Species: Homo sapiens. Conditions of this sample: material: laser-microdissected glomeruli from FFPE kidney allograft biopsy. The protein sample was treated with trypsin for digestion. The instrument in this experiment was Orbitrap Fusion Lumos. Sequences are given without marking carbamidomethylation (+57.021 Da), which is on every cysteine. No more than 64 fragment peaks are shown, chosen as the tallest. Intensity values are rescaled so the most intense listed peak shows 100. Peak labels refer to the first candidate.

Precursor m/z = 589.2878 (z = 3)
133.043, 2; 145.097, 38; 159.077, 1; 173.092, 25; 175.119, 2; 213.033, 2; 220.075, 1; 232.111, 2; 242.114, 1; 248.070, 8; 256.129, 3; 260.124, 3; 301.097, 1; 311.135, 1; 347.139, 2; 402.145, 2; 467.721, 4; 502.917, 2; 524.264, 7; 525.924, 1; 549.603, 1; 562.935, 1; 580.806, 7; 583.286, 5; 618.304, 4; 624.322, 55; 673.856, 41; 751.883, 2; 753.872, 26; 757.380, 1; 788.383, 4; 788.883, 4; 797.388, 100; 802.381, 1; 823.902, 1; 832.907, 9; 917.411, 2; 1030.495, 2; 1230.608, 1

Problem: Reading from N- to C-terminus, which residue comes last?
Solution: R, that is, arginine.

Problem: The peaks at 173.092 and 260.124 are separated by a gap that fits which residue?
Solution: The residue mass of serine (S) is 87.032, which matches the gap of 87.032.

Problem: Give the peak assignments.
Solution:
- 175.119: y1 +R
- 618.304: y5
- 467.721: y7^2 +CR
- 524.264: y8^2 +L
- 580.806: y9^2 +L
- 624.322: y10^2 +S
- 673.856: y11^2 +V
- 753.872: y12^2 +C
- 502.917: y12^3
- 797.388: y13^2 +S
- 832.907: y14^2 +A
- 173.092: b2 +TA
- 260.124: b3 +S
- 757.380: y6-NH3
- 917.411: y7-NH3
- 1030.495: y8-NH3
- 1230.608: y10-NH3
- 788.383: y13-H2O^2
- 823.902: y14-H2O^2
- 242.114: b3-H2O
- 402.145: b4-H2O
- 145.097: a2
- 583.286: parent-H2O^3
- 159.077: int AS
- 220.075: int SC-CO
- 248.070: int SC
- 347.139: int SCV
- 133.043: C(cam) immonium
- 788.883: y13-H2O^2+i

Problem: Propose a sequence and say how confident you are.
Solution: TASCVSLLCRPVCSR
Est. probability: 0.99